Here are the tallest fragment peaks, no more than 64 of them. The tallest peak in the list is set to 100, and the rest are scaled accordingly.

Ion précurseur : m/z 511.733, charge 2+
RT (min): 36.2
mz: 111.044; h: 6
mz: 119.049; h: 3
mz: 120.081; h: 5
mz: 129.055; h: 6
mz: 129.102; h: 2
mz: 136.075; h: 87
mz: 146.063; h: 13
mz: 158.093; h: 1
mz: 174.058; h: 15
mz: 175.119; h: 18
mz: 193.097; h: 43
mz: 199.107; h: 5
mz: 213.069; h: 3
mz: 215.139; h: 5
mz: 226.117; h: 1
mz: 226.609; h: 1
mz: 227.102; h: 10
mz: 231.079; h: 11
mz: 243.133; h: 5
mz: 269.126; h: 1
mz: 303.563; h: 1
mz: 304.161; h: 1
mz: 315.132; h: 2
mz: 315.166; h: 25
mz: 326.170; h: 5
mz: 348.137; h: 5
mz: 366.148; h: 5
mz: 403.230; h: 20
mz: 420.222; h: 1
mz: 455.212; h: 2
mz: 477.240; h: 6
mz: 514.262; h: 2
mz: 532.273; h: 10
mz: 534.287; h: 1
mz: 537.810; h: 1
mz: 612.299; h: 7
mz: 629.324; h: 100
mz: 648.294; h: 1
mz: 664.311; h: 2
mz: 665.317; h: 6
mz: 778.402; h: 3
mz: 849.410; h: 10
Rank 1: [+42.0106]-MGYPEVER (confident, 99%)
PTMs: acetylation on the N-terminus
Monoisotopic mass: 1021.4539 Da
Share of listed intensity explained: 76%
Bonds covered: 7 of 7
Source protein: Ectodysplasin-A (EDA, Q92838)
Protein positions: 1-8
Protein's organism: Homo sapiens
Interpreted peaks: 175.119 is y1 +R, 304.161 is y2 +E, 403.230 is y3 +V, 532.273 is y4 +E, 629.324 is y5 +P, 315.166 is y5^2, 849.410 is y7 +GY, 174.058 is b1 +[+42.0106]-M, 231.079 is b2 +G, 158.093 is y1-NH3, 514.262 is y4-H2O, 612.299 is y5-NH3, 213.069 is b2-H2O, 146.063 is a1, 366.148 is a3, 199.107 is int(PE-CO), 227.102 is int(PE), 326.170 is int(PEV), 455.212 is int(PEVE), 136.075 is immonium Y

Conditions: The sample under study is from Homo sapiens. Proteins were subjected to digestion with trypsin. Note that fragmentation was by HCD.